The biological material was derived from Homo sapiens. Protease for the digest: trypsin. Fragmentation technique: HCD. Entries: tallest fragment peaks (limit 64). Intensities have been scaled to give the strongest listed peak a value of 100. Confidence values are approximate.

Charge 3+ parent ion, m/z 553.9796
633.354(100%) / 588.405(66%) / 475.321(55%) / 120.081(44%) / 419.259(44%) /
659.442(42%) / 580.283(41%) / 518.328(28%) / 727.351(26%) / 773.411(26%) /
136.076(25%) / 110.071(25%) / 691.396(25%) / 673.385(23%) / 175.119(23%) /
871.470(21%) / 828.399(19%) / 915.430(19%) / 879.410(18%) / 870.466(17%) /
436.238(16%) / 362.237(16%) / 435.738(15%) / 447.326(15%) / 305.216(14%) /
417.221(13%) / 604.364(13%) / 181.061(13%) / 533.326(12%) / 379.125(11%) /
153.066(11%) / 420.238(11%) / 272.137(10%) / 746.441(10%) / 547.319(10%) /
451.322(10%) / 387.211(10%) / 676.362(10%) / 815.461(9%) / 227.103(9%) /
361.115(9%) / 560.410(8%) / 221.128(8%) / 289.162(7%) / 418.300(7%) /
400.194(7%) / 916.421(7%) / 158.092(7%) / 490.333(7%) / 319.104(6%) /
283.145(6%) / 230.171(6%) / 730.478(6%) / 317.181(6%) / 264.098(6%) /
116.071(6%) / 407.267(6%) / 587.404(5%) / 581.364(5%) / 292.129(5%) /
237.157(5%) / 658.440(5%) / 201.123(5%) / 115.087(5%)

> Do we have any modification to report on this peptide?
The answer is yes: a TMTpro tag on the N-terminus.

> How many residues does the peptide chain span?
The peptide has 13 residues.

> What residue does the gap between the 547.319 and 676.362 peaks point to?
gap=129.043; residue=glutamate (E); residue mass=129.043

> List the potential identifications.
{"(tmtpro)-DLASVPPELTASR": "confident, 99%"}

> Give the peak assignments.
y_1-NH3 158.092
y_1 175.119
whole tag 305.216
y_7++ 387.211
b_1 420.238
y_8++ 435.738
y_8++ M+1 436.238
b_2 533.326
y_5 547.319
b_3 604.364
b_4-H2O 673.385
y_6 676.362
b_4 691.396
y_7 773.411
y_8 870.466

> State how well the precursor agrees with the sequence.
With a calculated m/z of 553.9794, the error comes to +0.3 ppm.

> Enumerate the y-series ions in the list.
y1, y5, y6, y7 and y8.

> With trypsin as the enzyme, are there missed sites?
There are none.

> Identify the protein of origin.
Segment polarity protein dishevelled homolog DVL-3 (DVL3, Q92997), residues 686 to 698.